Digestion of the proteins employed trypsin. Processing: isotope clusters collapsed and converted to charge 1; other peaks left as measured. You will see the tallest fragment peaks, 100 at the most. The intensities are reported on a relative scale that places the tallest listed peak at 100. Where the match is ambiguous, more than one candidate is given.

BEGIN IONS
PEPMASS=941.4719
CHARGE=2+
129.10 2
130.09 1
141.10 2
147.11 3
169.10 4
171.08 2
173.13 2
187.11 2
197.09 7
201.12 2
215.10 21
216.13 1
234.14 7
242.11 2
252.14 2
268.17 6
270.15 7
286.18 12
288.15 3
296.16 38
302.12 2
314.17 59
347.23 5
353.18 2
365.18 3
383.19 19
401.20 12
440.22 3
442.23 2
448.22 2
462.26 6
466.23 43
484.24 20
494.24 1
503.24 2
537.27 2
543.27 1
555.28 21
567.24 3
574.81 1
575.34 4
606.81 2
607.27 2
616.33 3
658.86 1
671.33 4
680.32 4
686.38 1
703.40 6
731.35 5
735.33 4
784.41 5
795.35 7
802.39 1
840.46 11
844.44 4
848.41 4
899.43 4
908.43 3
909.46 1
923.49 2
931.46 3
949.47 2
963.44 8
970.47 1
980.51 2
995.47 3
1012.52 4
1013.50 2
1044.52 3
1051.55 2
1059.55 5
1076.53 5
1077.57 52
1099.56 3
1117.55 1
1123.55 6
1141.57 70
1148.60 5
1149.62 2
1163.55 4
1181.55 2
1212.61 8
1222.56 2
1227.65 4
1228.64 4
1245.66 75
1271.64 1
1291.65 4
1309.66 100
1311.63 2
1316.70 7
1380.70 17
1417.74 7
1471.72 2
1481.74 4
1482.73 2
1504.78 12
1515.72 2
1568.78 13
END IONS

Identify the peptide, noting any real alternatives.
1) [+42.0106]-ATVSTAPAPGM[+15.9949]HQIDLSK (prob. 0.99)

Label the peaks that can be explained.
y1	147.11
y2	234.14
y3	347.23
y4	462.26
y5	575.34
y6	703.40
y7	840.46
y9	1044.52
y10	1141.57
y11	1212.61
y11²⁺	606.81
y12	1309.66
y13	1380.70
y14	1481.74
y15	1568.78
b2	215.10
b3	314.17
b4	401.20
y1-H2O	129.10
y1-NH3	130.09
y2-H2O	216.13
y6-NH3	686.38
y8-NH3	970.47
y10-CH4SO	1077.57
y10-H2O	1123.55
y11-CH4SO	1148.60
y11-CH4SO²⁺	574.81
y12-CH4SO	1245.66
y12-H2O	1291.65
y13-CH4SO	1316.70
y14-CH4SO	1417.74
y15-CH4SO	1504.78
b2-H2O	197.09
b3-H2O	296.16
b4-H2O	383.19
b5-H2O	484.24
b6-H2O	555.28
b15-CH4SO	1471.72
a2	187.11
a3	286.18
AP-CO internal	141.10
AP internal	169.10
TV-CO internal	173.13
TV internal	201.12
TAP-H2O internal	252.14
TAP internal	270.15
TVS internal	288.15
PGM[+15.9949] internal	302.12
HQID internal	494.24
PGM[+15.9949]HQ internal	567.24
PGM[+15.9949]HQI internal	680.32